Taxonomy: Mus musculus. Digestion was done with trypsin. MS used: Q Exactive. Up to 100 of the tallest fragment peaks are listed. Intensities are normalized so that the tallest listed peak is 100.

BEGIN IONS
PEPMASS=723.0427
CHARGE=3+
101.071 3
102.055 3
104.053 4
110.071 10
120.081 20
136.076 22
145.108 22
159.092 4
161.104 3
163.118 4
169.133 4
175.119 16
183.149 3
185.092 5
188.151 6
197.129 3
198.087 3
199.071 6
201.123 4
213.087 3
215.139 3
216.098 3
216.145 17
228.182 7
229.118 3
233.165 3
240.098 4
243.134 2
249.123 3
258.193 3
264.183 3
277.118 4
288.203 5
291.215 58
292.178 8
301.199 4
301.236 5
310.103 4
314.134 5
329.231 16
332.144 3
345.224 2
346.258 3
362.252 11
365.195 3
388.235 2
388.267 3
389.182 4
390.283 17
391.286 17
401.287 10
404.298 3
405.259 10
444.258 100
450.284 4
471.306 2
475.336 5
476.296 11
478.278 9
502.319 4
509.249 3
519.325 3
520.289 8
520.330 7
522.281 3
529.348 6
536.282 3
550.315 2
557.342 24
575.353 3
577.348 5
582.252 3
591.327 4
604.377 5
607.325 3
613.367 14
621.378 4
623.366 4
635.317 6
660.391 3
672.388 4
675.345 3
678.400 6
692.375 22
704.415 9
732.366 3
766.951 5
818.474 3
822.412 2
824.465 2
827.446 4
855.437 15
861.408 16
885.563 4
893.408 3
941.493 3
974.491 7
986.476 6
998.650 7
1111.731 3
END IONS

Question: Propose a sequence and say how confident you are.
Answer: (+144.10)-LQSSDGEIFEVDVEIAK(+144.10)
P(correct): 90%
Lower-ranked matches: none

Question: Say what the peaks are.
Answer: y1 291.215, y2 362.252, y3 475.336, y4 604.377, y6 818.474, b1 258.193, b5 675.345, b6 732.366, b7 861.408, b8 974.491, y2-NH3 345.224, Imm-Q 101.071, Imm-E 102.055, Imm-F 120.081, cleaved tag 145.108

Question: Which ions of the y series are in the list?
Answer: y1, y2, y3, y4 and y6.

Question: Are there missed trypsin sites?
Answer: There are none.

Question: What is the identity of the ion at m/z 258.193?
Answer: The signal at m/z 258.193 is annotated b1: the first residue (L), charge 1+.